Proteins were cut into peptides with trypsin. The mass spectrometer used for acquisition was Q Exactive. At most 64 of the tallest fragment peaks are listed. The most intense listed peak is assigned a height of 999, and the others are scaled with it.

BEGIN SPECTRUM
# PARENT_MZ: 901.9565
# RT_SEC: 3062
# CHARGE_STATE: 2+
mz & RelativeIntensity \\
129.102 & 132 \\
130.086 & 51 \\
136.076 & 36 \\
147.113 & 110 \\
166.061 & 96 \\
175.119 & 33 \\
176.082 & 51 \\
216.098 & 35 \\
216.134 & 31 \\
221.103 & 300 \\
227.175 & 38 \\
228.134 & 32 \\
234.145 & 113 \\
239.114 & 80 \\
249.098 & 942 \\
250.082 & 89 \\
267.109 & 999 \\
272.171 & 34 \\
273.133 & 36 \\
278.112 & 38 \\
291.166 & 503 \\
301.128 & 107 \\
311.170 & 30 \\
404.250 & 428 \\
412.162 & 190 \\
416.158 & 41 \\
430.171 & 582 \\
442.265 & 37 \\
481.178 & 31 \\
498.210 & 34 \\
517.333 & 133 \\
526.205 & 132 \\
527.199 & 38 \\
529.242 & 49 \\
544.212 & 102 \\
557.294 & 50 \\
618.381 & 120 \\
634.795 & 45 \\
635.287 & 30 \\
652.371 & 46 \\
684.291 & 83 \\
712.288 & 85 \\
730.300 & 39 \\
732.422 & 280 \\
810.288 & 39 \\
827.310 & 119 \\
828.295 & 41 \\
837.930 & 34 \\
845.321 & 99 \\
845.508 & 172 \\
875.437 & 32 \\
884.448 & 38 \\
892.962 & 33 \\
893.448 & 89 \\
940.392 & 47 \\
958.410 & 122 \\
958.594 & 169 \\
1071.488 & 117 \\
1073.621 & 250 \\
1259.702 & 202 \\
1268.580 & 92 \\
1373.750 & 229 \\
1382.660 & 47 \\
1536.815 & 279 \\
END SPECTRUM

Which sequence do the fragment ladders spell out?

The precursor at m/z 901.9565, charge 2+, has a neutral mass of 1801.898 Da.

y ions: C-terminus first, starting mass water plus a proton (19.018):
y1 147.113: +128.095 = K
y2 234.145: +87.032 = S
y3 291.166: +57.021 = G
y4 404.250: +113.084 = L/I
y5 517.333: +113.083 = L/I
y6 618.381: +101.048 = T
y7 732.422: +114.041 = N
y8 845.508: +113.086 = L/I
y9 958.594: +113.086 = L/I
y10 1073.621: +115.027 = D
y11 1259.702: +186.081 = W
y12 1373.750: +114.048 = N
y13 1536.815: +163.065 = Y
Gap between the last y ion and the whole peptide (MH+): 266.09 = a mass that would fit C + Y, or E + H

With a proton (1.007) as the starting point, the b ladder from the N-terminus reads:
b2 267.109: +266.102 = a mass that would fit E + H
b3 430.171: +163.062 = Y
b4 544.212: +114.041 = N
b5 730.300: +186.088 = W
b6 845.321: +115.021 = D
b7 958.410: +113.089 = L/I
b8 1071.488: +113.078 = L/I

Partial sequence: <gap 266.102>YNWDLLNTLLGSK. Leu and Ile weigh the same, so both are written L.

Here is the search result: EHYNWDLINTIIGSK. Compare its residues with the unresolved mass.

266.102 = EH (calculated 266.102)
Total: 1801.900 Da calculated, 1801.898 Da from the precursor.

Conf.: confident
Fragment matches: 129.102 y1-H2O | 130.086 y1-NH3 | 136.076 imm(Y) | 147.113 y1 | 216.098 int. NT | 216.134 y2-H2O | 227.175 int. LI | 228.134 int. IN | 234.145 y2 | 239.114 a2 | 249.098 b2-H2O | 267.109 b2 | 273.133 int. HY-CO | 278.112 int. YN | 291.166 y3 | 301.128 int. HY | 404.250 y4 | 412.162 b3-H2O | 416.158 int. NWD | 430.171 b3 | 442.265 int. LINT | 517.333 y5 | 526.205 b4-H2O | 529.242 int. NWDL | 544.212 b4 | 618.381 y6 | 635.287 b10-NH3²⁺ | 712.288 b5-H2O | 730.300 b5 | 732.422 y7 | 827.310 b6-H2O | 828.295 b6-NH3 | 845.321 b6 | 845.508 y8 | 893.448 precursor-NH3²⁺ | 940.392 b7-H2O | 958.410 b7 | 958.594 y9 | 1071.488 b8 | 1073.621 y10 | 1259.702 y11 | 1268.580 b10-H2O | 1373.750 y12 | 1536.815 y13